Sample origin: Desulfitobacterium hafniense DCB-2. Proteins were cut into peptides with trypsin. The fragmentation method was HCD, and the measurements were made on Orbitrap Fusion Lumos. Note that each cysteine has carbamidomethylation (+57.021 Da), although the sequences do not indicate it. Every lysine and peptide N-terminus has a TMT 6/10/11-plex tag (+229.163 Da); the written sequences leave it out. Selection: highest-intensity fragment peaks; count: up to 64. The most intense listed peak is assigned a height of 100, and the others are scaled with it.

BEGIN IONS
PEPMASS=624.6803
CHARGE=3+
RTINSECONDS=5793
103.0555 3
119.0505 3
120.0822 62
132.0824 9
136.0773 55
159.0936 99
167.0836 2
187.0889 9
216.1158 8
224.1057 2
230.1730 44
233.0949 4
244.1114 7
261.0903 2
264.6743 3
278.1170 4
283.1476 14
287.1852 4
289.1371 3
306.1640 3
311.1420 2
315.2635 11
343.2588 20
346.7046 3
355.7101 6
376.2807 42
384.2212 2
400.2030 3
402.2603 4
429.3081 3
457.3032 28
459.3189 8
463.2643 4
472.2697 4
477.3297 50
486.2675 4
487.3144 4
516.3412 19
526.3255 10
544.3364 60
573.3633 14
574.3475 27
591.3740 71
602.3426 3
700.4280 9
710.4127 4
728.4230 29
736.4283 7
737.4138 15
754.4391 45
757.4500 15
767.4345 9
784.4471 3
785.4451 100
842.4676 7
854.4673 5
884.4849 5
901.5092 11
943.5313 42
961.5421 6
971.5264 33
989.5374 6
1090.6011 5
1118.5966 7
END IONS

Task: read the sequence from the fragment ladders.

The precursor sits at m/z 624.6803 with charge 3+, so the neutral mass is 1871.019 Da.

y ions: C-terminus first, starting mass water plus a proton (19.018):
y1 376.2807: +357.2629 = K(+229.16)
y2 477.3297: +101.0490 = T
y3 591.3740: +114.0443 = N
y4 754.4391: +163.0651 = Y
y5 901.5092: +147.0701 = F
Last y ion to whole peptide (MH+): 970.52 = an open gap

Starting from a proton (1.007), the b series reads from the N-terminus:
b1 343.2588: +342.2515 = L/I with the terminal +229.16
b2 457.3032: +114.0444 = N
b3 544.3364: +87.0332 = S
b5 728.4230: +184.0866 = a gap (could be P + S, in either order)
b6 785.4451: +57.0221 = G
b7 971.5264: +186.0813 = W
b8 1118.5966: +147.0702 = F

Sequence with mass gaps: LNS<gap 184.0866>GWFYNTK. I and L are not distinguished.

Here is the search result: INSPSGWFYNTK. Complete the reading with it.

PS accounts for the 184.0866 gap (calc. 184.085).
Peptide mass: 1870.998 Da (calculated).

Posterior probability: 99%
Fragment matches: imm F (120.0822), imm Y (136.0773), imm W (159.0936), int(GW-CO) (216.1158), whole tag (230.1730), int(GW) (244.1114), int(YN) (278.1170), int(FY-CO) (283.1476), y3-H2O(2+) (287.1852), int(FY) (311.1420), a1 (315.2635), b1 (343.2588), y1 (376.2807), a2 (429.3081), b2 (457.3032), y2-H2O (459.3189), y2 (477.3297), a3 (516.3412), b3-H2O (526.3255), b3 (544.3364), y3-H2O (573.3633), y3-NH3 (574.3475), y3 (591.3740), a5 (700.4280), b5-H2O (710.4127), b5 (728.4230), y4-H2O (736.4283), y4-NH3 (737.4138), y4 (754.4391), a6 (757.4500), b6-H2O (767.4345), b6 (785.4451), y5-NH3 (884.4849), y5 (901.5092), a7 (943.5313), b7 (971.5264), a8 (1090.6011), b8 (1118.5966)